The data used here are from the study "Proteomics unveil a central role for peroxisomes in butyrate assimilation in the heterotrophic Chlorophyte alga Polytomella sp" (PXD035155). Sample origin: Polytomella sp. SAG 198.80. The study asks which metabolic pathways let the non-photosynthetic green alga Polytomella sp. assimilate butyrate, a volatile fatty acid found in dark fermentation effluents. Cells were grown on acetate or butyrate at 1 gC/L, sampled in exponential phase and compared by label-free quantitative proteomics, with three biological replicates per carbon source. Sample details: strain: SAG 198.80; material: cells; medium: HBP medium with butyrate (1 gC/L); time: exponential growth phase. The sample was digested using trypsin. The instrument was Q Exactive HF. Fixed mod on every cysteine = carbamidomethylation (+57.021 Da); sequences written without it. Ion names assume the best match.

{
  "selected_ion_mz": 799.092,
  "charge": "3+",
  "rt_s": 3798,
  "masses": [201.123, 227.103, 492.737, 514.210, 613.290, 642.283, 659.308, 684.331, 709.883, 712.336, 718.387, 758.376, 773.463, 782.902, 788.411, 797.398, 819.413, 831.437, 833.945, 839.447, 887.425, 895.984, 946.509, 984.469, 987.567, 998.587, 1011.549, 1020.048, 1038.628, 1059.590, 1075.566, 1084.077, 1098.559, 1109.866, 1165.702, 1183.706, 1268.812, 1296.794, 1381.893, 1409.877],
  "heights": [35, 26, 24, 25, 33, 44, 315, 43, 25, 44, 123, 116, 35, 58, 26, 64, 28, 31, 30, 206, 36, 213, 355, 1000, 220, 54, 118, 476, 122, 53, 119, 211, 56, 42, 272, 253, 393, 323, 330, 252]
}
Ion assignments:
mz,ion
201.12,a_2+
709.88,y_11-NH3++
718.39,b_6+
782.90,y_12++
839.45,y_13++
895.98,y_14++
946.51,y_15++
1011.55,y_16-NH3++
1020.05,y_16++
1075.57,y_17-NH3++
1084.08,y_17++
Proposed peptide: DLQFTLIEPFRELFKDEVR 0.90
Mods: none
Molecular formula: C111H171N27O32
Calculated mass: 2394.2583 Da
Share of listed intensity explained: 31%
Residues whose order the peaks leave open: D1-L2, E8-R19